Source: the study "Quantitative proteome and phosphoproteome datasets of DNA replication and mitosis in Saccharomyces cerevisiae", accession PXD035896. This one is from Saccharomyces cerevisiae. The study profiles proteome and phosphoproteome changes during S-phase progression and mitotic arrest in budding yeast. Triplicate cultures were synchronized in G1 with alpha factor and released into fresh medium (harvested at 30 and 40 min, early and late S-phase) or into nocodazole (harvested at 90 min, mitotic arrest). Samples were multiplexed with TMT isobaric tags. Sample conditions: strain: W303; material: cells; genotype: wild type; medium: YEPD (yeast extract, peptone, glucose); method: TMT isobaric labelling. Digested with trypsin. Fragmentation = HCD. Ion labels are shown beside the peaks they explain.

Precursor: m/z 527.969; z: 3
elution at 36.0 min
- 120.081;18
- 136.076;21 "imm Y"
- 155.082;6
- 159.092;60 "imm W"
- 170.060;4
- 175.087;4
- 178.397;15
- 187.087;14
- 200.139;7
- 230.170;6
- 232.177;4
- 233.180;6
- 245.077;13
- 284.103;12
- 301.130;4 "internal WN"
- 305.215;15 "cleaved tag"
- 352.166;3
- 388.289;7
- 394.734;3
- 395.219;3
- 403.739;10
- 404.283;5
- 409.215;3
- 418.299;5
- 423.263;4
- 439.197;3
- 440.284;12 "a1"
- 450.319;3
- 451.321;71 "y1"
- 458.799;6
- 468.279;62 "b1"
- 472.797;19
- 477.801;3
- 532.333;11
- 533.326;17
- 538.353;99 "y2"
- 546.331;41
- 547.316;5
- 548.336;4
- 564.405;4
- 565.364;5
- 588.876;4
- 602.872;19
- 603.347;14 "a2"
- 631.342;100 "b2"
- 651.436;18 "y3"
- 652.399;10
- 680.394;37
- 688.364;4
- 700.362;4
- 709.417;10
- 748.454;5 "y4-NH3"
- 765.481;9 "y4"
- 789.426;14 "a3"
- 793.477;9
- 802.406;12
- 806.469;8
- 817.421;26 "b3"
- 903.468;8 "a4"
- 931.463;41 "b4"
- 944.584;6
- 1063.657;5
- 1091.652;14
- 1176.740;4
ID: (+304.21)-YYWNLSK(+304.21) - confident, 99%
Calculated monoisotopic mass: 1580.8848 Da
Explained intensity: 58%
Bond coverage: 6 of 6
Protein: Carboxypeptidase S (CPS1, P27614)
Taxon: Saccharomyces cerevisiae
Neutral mass: 1580.885 Da
Order not shown by the fragments: none